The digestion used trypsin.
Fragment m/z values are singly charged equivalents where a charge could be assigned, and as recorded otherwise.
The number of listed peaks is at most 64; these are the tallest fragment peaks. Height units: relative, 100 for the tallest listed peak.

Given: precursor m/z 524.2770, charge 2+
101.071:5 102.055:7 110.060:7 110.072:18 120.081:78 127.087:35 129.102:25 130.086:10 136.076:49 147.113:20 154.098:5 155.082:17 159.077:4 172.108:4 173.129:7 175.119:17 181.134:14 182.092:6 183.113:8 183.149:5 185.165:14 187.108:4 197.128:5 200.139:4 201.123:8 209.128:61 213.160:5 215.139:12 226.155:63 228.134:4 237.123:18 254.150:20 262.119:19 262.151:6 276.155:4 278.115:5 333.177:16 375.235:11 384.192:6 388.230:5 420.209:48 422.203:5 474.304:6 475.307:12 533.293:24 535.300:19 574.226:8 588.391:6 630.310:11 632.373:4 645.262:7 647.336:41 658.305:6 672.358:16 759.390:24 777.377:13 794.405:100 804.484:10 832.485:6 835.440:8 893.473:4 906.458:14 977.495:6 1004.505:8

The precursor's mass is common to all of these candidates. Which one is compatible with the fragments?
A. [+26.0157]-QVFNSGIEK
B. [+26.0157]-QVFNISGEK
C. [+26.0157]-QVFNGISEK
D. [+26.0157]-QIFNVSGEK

B, i.e. [+26.0157]-QVFNISGEK. Matched b and y fragment ions: 8 for A, 10 for B, 8 for C and 6 for D.

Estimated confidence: 85%
Peak annotations:
* 101.071 = imm(Q)
* 102.055 = imm(E)
* 120.081 = imm(F)
* 127.087 = a1
* 129.102 = y1-H2O
* 130.086 = y1-NH3
* 147.113 = y1
* 155.082 = b1
* 173.129 = IS-CO internal
* 183.113 = IS-H2O internal
* 200.139 = NI-CO internal
* 201.123 = IS internal
* 226.155 = a2
* 228.134 = NI internal
* 237.123 = b2-NH3
* 254.150 = b2
* 262.119 = FN internal
* 276.155 = y2
* 333.177 = y3
* 384.192 = b3-NH3
* 420.209 = y4
* 533.293 = y5
* 630.310 = y6-NH3
* 647.336 = y6
* 777.377 = y7-NH3
* 794.405 = y7
* 893.473 = y8